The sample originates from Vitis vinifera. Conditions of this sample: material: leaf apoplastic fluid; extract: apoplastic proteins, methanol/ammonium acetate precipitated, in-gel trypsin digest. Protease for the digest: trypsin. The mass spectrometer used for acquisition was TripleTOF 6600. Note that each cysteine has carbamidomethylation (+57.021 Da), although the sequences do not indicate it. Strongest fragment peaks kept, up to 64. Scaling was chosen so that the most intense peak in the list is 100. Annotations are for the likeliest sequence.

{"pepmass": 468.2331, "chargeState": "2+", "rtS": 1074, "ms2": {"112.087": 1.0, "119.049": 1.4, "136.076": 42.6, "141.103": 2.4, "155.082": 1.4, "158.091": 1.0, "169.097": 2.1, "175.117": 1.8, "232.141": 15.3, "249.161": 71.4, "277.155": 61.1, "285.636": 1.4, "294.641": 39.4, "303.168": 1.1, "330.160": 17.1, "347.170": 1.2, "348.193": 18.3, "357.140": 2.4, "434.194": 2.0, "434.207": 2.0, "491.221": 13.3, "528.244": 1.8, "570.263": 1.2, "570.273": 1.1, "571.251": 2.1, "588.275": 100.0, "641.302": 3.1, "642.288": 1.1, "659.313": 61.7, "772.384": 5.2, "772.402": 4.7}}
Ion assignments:
- y_6+, 588.275
- a_2+, 249.161
- y_7+, 659.313
- b_2+, 277.155
- imm Y, 136.076
- y_6++, 294.641
- b_3+, 348.193
- y_7++, 330.160
- y_2+, 232.141
- y_5+, 491.221
- y_8+, 772.402
- y_7-H2O+, 641.302
- int PGSD, 357.140
- int AP-CO, 141.103
- y_6-NH3+, 571.251
- int AP, 169.097
- y_1+, 175.117
- y_6-H2O++, 285.636
- int PG, 155.082
- y_6-H2O+, 570.263
- y_3+, 347.170
- y_7-NH3+, 642.288
- imm R-NH3, 112.087
- y_1-NH3+, 158.091
Peptide candidates:
  YLAPGSDGR - 99%
Formula: C40H62N12O14 | Calculated monoisotopic mass: 934.4508 Da | Precursor error: +0.9 ppm | Share of listed intensity explained: 97% | Cleavages seen: 7 of 8 | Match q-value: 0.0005 | Stretches of unproven order: G5-S6